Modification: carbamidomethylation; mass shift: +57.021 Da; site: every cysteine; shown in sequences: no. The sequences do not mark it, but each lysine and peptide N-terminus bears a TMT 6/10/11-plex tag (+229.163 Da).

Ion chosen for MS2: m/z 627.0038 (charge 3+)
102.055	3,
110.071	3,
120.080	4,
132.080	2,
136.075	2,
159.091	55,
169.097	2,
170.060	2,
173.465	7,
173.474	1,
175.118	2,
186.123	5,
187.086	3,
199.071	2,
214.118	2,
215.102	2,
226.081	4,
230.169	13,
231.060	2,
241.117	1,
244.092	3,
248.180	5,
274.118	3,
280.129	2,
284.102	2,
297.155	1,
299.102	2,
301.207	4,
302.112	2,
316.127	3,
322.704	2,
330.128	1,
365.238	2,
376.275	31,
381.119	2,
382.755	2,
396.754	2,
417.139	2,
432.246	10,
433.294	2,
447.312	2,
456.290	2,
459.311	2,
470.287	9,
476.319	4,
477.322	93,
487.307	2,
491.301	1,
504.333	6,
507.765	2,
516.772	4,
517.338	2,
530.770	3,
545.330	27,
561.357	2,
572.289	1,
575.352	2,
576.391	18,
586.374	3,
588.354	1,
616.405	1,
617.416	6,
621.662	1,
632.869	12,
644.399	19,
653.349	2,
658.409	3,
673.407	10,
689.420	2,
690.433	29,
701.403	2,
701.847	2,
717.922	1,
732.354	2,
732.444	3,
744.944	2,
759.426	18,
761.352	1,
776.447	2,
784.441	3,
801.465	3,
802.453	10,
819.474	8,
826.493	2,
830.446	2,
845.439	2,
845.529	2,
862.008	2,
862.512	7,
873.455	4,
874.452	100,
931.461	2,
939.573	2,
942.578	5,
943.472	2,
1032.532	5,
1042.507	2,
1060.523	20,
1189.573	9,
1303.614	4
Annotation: 376.275 [y1+], 477.322 [y2+], 576.391 [y3+], 690.433 [y4+], 819.474 [y5+], 301.207 [b1+], 432.246 [b2+], 545.330 [b3+], 644.399 [b4+], 759.426 [b5+], 874.452 [b6+], 1060.523 [b7+], 1189.573 [b8+], 1303.614 [b9+], 459.311 [y2-H2O+], 673.407 [y4-NH3+], 801.465 [y5-H2O+], 802.453 [y5-NH3+], 517.338 [a3+], 616.405 [a4+], 1032.532 [a7+], 186.123 [int(NV-CO)], 214.118 [int(NV)], 215.102 [int(VD)], 226.081 [int(EN-H2O)], 231.060 [int(DD)], 244.092 [int(EN)], 274.118 [int(DW-CO)], 302.112 [int(DW)], 316.127 [int(WE)], 330.128 [int(VDD)], 417.139 [int(DDW)], 102.055 [imm(E)], 159.091 [imm(W)], 230.169 [tag ion]
Ranking:
* AMLVDDWENVTK [firm, 99%]
PTMs: only the fixed ones; Taxon: Chaetomium thermophilum

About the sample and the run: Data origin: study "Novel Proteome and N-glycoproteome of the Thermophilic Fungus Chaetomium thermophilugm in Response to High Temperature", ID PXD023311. Biological source: Thermochaetoides thermophila. Sample details: strain: CGMCC 3.17990; material: mycelium; medium: CCM medium; time: 3 days growth; temperature: 30, 50 and 55 °C mixed in one TMT set; fraction: 14. The enzyme used for digestion was trypsin. Setup: Q Exactive Plus, HCD.